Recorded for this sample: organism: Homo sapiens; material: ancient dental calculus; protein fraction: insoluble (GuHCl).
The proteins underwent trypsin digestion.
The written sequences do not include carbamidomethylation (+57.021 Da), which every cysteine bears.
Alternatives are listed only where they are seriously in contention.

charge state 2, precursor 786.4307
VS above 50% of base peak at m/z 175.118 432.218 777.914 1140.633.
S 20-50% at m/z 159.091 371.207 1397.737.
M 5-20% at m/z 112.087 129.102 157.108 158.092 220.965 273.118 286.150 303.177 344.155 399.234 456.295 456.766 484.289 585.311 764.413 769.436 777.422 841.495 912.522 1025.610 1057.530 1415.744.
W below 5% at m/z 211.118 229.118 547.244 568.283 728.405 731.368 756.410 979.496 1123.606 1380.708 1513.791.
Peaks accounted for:
| m/z | ion |
|---|---|
| 175.12 | y1 +R |
| 432.22 | y4 +AAD |
| 547.24 | y5 +D |
| 731.37 | y7 +AL |
| 1415.74 | y14 |
| 728.41 | b7 |
| 841.50 | b8 +L |
| 912.52 | b9 +A |
| 456.77 | b9^2 |
| 1025.61 | b10 +L |
| 1140.63 | b11 +D |
| 1397.74 | b14 +AAD |
| 157.11 | y1-H2O |
| 158.09 | y1-NH3 |
| 273.12 | y2-NH3 |
| 344.16 | y3-NH3 |
| 211.12 | b2-NH3 |
| 1123.61 | b11-NH3 |
| 1380.71 | b14-NH3 |
| 777.42 | prec-H2O^2 |
| 777.91 | prec-NH3^2 |
| 229.12 | internal LD |
| 112.09 | imm. R-NH3 |
Suggested sequence: RAITTANLALDAADR
ID confidence: 99%
Other possibilities: none close
PTMs: none
Elemental formula: C65H114N22O23
Backbone bonds with an ion: 7 of 14
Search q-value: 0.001
Precursor neutral mass: 1570.847 Da
Residues the ladder does not order: A2-N7, A12-D14